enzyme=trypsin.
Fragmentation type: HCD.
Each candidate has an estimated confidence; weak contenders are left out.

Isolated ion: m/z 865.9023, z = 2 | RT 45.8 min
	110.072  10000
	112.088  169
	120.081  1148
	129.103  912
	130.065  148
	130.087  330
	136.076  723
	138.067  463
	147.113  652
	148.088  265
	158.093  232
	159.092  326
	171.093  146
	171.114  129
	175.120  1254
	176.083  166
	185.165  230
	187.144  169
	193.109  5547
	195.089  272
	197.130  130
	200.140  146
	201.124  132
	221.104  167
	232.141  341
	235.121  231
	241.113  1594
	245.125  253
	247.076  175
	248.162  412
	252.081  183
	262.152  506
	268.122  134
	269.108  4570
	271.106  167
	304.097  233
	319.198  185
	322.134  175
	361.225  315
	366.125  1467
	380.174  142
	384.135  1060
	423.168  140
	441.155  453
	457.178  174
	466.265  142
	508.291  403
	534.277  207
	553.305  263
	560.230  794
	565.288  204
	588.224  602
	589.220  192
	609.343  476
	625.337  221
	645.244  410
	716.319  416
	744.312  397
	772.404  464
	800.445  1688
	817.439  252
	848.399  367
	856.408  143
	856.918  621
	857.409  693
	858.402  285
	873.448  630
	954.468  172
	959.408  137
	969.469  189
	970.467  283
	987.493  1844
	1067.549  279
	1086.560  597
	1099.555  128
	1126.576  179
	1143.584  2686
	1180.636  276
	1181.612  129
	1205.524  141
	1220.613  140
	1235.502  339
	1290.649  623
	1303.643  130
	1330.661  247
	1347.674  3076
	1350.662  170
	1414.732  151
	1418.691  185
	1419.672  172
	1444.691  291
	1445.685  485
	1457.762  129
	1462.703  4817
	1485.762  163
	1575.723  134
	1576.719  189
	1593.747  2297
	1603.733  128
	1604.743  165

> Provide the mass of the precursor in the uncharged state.
It comes to 1729.790 Da, via (m/z − 1.00728) × 2.

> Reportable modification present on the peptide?
The answer is no.

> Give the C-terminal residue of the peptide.
Arginine (R)

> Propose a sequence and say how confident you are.
HMDGFGVNTYTFVSR
Est. probability: 99%

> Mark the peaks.
| m/z | ion |
|---|---|
| 110.07 | H immonium |
| 112.09 | R-NH3 immonium |
| 120.08 | F immonium |
| 136.08 | Y immonium |
| 158.09 | y1-NH3 |
| 175.12 | y1 |
| 241.11 | a2 |
| 245.13 | y2-NH3 |
| 247.08 | internal-MD |
| 262.15 | y2 |
| 269.11 | b2 |
| 304.10 | internal-MDG |
| 361.23 | y3 |
| 366.13 | b3-H2O |
| 384.14 | b3 |
| 441.16 | b4 |
| 508.29 | y4 |
| 560.23 | a5 |
| 588.22 | b5 |
| 609.34 | y5 |
| 645.24 | b6 |
| 716.32 | a7 |
| 744.31 | b7 |
| 772.40 | y6 |
| 873.45 | y7 |
| 959.41 | b9 |
| 970.47 | y8-NH3 |
| 987.49 | y8 |
| 1086.56 | y9 |
| 1143.58 | y10 |
| 1290.65 | y11 |
| 1330.66 | y12-NH3 |
| 1347.67 | y12 |
| 1444.69 | y13-H2O |
| 1445.69 | y13-NH3 |
| 1462.70 | y13 |
| 1575.72 | y14-H2O |
| 1576.72 | y14-NH3 |
| 1593.75 | y14 |

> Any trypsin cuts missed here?
None.

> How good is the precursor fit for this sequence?
The theoretical value, m/z 865.9014, yields a relative error of +1.0 ppm.